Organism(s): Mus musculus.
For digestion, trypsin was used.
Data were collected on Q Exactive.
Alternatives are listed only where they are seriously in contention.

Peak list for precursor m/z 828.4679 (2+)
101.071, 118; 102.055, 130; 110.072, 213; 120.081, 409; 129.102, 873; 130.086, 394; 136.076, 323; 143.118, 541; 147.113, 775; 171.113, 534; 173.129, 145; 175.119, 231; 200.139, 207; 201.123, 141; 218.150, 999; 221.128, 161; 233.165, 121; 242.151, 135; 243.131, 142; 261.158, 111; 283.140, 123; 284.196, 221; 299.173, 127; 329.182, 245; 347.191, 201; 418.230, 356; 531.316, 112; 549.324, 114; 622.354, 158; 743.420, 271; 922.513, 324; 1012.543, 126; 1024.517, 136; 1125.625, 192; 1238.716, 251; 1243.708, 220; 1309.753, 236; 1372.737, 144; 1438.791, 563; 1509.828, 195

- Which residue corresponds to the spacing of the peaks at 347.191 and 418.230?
  Between the peaks lies a gap of 71.039, matching alanine (A), for which the residue mass is 71.037.

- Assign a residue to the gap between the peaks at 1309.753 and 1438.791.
  The two peaks differ by 129.038; this matches glutamate (E), residue mass 129.043.

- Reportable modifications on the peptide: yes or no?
  No modifications to list.

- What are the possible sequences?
  AVLESQVRELLAEAK, probability 0.99

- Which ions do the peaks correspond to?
  * 218.150 = y2
* 129.102 = y1-H2O
* 147.113 = y1
* 1438.791 = b13
* 143.118 = a2
* 171.113 = b2
* 130.086 = y1-NH3
* 418.230 = y4
* 743.420 = y13²⁺
* 1238.716 = b11
* 329.182 = y3-H2O
* 1309.753 = b12
* 284.196 = b3
* 1243.708 = y11
* 200.139 = y2-H2O
* 347.191 = y3
* 1509.828 = b14
* 1125.625 = b10
* 622.354 = y11²⁺
* 1372.737 = y12
* 201.123 = y2-NH3
* 102.055 = immonium E
* 1012.543 = b9
* 101.071 = immonium Q
* 531.316 = y5

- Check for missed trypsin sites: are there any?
  Yes, 1; the enzyme did not cut after R8.